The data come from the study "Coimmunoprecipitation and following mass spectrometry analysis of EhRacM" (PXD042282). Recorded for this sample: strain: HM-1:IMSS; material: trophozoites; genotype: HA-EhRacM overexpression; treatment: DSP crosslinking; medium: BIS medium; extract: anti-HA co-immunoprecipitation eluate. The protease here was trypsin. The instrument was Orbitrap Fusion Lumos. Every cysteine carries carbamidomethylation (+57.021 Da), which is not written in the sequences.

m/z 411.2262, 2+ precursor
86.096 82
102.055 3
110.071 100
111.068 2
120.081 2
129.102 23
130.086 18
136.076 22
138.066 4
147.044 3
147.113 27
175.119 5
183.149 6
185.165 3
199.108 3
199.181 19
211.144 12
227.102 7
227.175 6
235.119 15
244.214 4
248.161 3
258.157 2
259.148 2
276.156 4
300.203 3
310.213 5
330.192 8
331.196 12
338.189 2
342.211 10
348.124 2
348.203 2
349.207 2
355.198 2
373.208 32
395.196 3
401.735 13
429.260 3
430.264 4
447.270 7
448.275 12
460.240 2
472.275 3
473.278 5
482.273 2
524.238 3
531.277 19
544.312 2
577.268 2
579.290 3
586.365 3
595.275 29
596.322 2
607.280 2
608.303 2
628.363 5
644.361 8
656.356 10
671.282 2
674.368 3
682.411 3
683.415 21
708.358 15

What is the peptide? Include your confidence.
ILAEM[+15.9949]TK [99%]

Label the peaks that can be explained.
147.113 y_1, 248.161 y_2, 395.196 y_3, 524.238 y_4, 595.275 y_5, 708.358 y_6, 227.175 b_2, 129.102 y_1-H2O, 130.086 y_1-NH3, 331.196 y_3-CH4SO, 460.240 y_4-CH4SO, 531.277 y_5-CH4SO, 577.268 y_5-H2O, 644.361 y_6-CH4SO, 199.181 a_2, 348.124 internal AEM[+15.9949], 86.096 imm L/I, 102.055 imm E
Likely also present: HPLVPEK [z=2] - 235.119 b_2, 276.156 y_2, 348.203 b_3, 373.208 y_3, 447.270 b_4, 472.275 y_4, 682.411 y_6